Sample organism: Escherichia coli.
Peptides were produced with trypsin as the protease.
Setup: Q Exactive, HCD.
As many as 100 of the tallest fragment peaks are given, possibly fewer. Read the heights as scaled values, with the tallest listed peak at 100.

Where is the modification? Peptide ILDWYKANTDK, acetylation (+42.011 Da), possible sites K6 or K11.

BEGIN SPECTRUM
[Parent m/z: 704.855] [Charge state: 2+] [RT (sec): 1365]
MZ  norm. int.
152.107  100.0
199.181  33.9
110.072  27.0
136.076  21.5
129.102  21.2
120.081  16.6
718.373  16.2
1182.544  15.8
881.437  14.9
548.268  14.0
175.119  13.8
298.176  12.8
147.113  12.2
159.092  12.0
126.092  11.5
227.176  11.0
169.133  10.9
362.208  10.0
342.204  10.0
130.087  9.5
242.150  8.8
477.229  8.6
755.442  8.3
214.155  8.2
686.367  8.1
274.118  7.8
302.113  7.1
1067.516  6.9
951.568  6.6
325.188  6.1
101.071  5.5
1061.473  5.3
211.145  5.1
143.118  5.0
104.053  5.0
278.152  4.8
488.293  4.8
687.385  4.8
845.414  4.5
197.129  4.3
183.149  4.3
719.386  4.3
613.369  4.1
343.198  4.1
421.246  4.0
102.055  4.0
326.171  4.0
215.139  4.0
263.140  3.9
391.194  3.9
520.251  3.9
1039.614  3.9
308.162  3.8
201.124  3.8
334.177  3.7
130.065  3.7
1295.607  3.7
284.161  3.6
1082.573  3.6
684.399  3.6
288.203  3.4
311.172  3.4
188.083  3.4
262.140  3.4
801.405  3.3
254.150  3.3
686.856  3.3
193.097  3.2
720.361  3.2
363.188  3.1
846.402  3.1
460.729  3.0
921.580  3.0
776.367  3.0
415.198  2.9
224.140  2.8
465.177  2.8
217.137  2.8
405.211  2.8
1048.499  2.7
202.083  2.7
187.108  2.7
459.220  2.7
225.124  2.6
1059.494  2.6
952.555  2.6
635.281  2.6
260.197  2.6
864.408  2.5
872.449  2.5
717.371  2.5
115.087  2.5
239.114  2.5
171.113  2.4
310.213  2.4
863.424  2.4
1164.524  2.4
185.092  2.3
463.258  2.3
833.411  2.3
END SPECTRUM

The fragment evidence, y1 at 147.113, y4 at 477.229 and y5 at 548.268, agrees with K6 but not with K11. Answer: K6 (ILDWYK(+42.01)ANTDK).

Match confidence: probable, 90%
Assignments: 147.113 y1, 262.140 y2, 363.188 y3, 477.229 y4, 548.268 y5, 718.373 y6, 881.437 y7, 1067.516 y8, 1182.544 y9, 227.176 b2, 342.204 b3, 129.102 y1-H2O, 130.087 y1-NH3, 459.220 y4-H2O, 863.424 y7-H2O, 864.408 y7-NH3, 1164.524 y9-H2O, 199.181 a2, 405.211 int YK(+42.01)A, 415.198 int LDW, 465.177 int DWY, 635.281 int DWYK(+42.01), 126.092 immonium K(ac)-NH3, 136.076 immonium Y, 143.118 immonium K(ac), 159.092 immonium W